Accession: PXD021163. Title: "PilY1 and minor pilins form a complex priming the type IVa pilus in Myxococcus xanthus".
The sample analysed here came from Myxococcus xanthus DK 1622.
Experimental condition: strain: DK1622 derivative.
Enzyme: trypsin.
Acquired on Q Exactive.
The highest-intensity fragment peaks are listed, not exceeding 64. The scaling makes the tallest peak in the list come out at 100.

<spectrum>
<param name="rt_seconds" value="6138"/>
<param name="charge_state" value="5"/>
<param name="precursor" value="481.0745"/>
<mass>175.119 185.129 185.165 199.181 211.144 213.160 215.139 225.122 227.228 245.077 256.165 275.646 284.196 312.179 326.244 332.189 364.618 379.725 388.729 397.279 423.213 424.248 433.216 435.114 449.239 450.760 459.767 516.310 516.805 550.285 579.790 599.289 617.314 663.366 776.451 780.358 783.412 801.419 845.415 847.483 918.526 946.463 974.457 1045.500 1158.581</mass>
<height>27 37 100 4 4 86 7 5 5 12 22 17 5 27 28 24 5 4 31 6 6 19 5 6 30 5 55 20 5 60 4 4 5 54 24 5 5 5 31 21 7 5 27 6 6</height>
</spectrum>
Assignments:
* 175.119 = y1 +R
* 312.179 = y2 +H
* 449.239 = y3 +H
* 225.122 = y3 2+
* 550.285 = y4 +T
* 275.646 = y4 2+
* 663.366 = y5 +L
* 332.189 = y5 2+
* 776.451 = y6 +L
* 388.729 = y6 2+
* 847.483 = y7 +A
* 424.248 = y7 2+
* 918.526 = y8 +A
* 459.767 = y8 2+
* 516.310 = y9 2+ +L
* 213.160 = b2 +LV
* 326.244 = b3 +L
* 397.279 = b4 +A
* 379.725 = y6-H2O 2+
* 450.760 = y8-H2O 2+
* 185.165 = a2
* 185.129 = internal LA
* 215.139 = internal LT
* 245.077 = internal DE
* 256.165 = internal LAA
* 284.196 = internal VLA
* 433.216 = internal PPHT
Shortlist:
1. LVLAPPHTPSLDELAALLTHHR	0.99
Modified residues: none; Theoretical neutral mass: 2400.3278 Da; Precursor mass error: +3.5 ppm; Bond coverage: 12 of 21; Protein match: Non-ribosomal peptide synthetase (MXAN_3618, Q1D6B8); Species: Myxococcus xanthus; Residues whose order the peaks leave open: L1-V2, P5-E13